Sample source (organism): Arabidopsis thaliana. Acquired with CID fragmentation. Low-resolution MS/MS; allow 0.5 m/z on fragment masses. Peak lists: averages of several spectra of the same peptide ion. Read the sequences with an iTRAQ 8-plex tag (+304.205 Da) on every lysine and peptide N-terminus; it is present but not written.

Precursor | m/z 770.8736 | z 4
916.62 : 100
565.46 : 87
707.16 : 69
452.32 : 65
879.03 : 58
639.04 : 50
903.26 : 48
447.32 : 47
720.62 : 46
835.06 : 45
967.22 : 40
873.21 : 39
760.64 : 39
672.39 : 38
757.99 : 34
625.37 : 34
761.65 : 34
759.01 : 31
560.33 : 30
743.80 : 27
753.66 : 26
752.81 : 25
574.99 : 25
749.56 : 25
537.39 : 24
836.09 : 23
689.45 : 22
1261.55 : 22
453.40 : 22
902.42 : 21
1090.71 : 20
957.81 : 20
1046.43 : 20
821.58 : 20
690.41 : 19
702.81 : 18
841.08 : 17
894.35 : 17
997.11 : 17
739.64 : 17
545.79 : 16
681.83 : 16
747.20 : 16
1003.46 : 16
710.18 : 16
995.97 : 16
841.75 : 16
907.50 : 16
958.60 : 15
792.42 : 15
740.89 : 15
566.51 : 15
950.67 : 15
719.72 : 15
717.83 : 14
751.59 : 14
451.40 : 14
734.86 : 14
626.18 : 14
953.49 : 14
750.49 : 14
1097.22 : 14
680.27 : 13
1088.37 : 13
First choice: NIM[+15.9949]ENPAWYTQYTPYQAEISQGR (leaning) / NIMENPAW[+15.9949]YTQYTPYQAEISQGR (doubtful)
The doubt is over which residue is modified.
Peak assignments, assuming the first: b12++ at 916.62, y12++ at 707.16, y15++ at 903.26, y4 at 447.32, b11++ at 835.06, b13++ at 967.22, y7 at 760.64, y11++ at 625.37, y5 at 560.33, y10++ at 574.99, y6 at 689.45, b18++ at 1261.55, b7 at 1090.71, y14++ at 821.58, y16++ at 995.97, b15++ at 1097.22